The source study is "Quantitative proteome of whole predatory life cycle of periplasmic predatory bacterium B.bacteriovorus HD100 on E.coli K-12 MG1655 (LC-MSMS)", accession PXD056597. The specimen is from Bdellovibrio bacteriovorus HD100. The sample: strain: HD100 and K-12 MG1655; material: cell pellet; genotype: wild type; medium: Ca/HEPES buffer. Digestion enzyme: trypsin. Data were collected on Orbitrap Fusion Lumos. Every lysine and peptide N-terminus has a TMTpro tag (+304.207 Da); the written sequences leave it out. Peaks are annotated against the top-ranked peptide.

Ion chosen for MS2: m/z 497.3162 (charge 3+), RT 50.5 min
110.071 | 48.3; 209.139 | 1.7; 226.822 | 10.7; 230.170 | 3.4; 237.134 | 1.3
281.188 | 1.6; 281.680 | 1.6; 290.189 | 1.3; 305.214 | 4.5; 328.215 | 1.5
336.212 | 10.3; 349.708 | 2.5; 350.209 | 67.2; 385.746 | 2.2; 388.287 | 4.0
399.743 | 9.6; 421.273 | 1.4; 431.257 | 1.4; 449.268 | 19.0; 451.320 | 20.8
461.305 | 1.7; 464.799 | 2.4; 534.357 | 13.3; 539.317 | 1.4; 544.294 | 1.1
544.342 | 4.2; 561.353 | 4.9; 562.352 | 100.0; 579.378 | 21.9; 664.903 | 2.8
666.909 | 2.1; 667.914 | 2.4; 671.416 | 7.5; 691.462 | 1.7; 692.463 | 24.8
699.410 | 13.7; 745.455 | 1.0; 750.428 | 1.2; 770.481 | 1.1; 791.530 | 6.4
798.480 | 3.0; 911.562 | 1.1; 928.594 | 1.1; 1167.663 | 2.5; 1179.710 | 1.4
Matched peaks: [(562.352, "b3"), (350.209, "b4(2+)"), (110.071, "immonium H"), (692.463, "y3"), (579.378, "y2"), (451.320, "y1"), (449.268, "b2"), (699.410, "b4"), (534.357, "a3"), (399.743, "b5(2+)"), (671.416, "a4"), (791.530, "y4"), (305.214, "whole tag"), (544.342, "b3-H2O"), (798.480, "b5"), (464.799, "y5(2+)"), (209.139, "int. HV-CO"), (281.680, "y2-NH3(2+)"), (431.257, "b2-H2O"), (421.273, "a2"), (290.189, "y2(2+)"), (237.134, "int. HV"), (770.481, "a5"), (911.562, "b6"), (928.594, "y5")]
Peptide matches:
* GSLHVIQK: 0.99
PTMs: only the fixed ones | Chemical formula: C55[13C]14H118N14[15N]4O17 | Precursor error: -0.4 ppm | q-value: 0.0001 | Protein: S-adenosylmethionine decarboxylase proenzyme (speE, Q6MHD4) | Precursor neutral mass: 1488.927 Da | Order not shown by the fragments: G1-S2